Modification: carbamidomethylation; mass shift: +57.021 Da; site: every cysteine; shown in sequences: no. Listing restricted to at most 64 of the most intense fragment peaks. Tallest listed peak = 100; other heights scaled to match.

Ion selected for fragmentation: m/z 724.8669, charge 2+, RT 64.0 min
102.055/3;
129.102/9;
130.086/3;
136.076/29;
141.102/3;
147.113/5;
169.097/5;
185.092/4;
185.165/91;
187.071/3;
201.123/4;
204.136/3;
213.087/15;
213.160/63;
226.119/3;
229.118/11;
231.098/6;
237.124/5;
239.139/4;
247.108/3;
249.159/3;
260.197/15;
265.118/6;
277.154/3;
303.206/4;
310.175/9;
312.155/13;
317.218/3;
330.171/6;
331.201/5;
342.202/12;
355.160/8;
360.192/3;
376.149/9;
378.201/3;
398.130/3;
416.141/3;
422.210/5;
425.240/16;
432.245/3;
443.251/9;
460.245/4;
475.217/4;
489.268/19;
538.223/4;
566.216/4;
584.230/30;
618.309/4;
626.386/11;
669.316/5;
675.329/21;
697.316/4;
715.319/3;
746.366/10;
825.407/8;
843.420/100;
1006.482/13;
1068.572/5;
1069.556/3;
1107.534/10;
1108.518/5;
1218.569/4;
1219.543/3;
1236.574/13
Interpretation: IVETYPAGEGGDLK
Estimated probability: 99%
Other candidates: none close
PTMs: none | Chemical formula: C64H101N15O23 | Monoisotopic mass: 1447.7195 Da | Share of listed intensity explained: 77% | From protein: Peptidase M16C associated domain-containing protein (LOC100778773, A0A0R4J2L6) | Location: 365-378 | Taxon: Glycine max | Neutral mass: 1447.719 Da | Order not fixed by the main ion series: I1-V2, G11-D12
Fragment matches:
102.055/3 immonium E;
129.102/9 y1-H2O;
130.086/3 y1-NH3;
136.076/29 immonium Y;
141.102/3 int. PA-CO;
147.113/5 y1;
169.097/5 int. PA;
185.092/4 unassigned;
185.165/91 a2;
187.071/3 int. GE;
201.123/4 int. VE-CO;
204.136/3 unassigned;
213.087/15 int. ET-H2O;
213.160/63 b2;
226.119/3 int. PAG;
229.118/11 int. VE;
231.098/6 int. ET;
237.124/5 int. TY-CO;
239.139/4 unassigned;
247.108/3 int. TY-H2O;
249.159/3 unassigned;
260.197/15 y2;
265.118/6 int. TY;
277.154/3 unassigned;
303.206/4 unassigned;
310.175/9 unassigned;
312.155/13 unassigned;
317.218/3 unassigned;
330.171/6 unassigned;
331.201/5 unassigned;
342.202/12 b3;
355.160/8 int. PAGE;
360.192/3 unassigned;
376.149/9 unassigned;
378.201/3 unassigned;
398.130/3 unassigned;
416.141/3 unassigned;
422.210/5 y9^2;
425.240/16 b4-H2O;
432.245/3 y4;
443.251/9 b4;
460.245/4 unassigned;
475.217/4 unassigned;
489.268/19 y5;
538.223/4 unassigned;
566.216/4 unassigned;
584.230/30 unassigned;
618.309/4 y6;
626.386/11 unassigned;
669.316/5 unassigned;
675.329/21 y7;
697.316/4 unassigned;
715.319/3 unassigned;
746.366/10 y8;
825.407/8 y9-H2O;
843.420/100 y9;
1006.482/13 y10;
1068.572/5 unassigned;
1069.556/3 unassigned;
1107.534/10 y11;
1108.518/5 unassigned;
1218.569/4 y12-H2O;
1219.543/3 y12-NH3;
1236.574/13 y12

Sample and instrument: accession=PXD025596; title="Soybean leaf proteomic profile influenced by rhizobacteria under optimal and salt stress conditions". Sample: Glycine max. Soybean seeds were inoculated with the rhizobacteria Rhizobium sp. SL42, Hydrogenophaga sp. SL48, or both, with or without Bradyrhizobium japonicum, and grown under optimal or 150 mM NaCl conditions. Leaf proteomes were compared between inoculated and control plants to study growth promotion and salt stress responses. Sample conditions: material: leaf; setting: growth chamber, vermiculite; time: 28 days after planting. Digestion enzyme: trypsin. MS instrument: Q Exactive HF.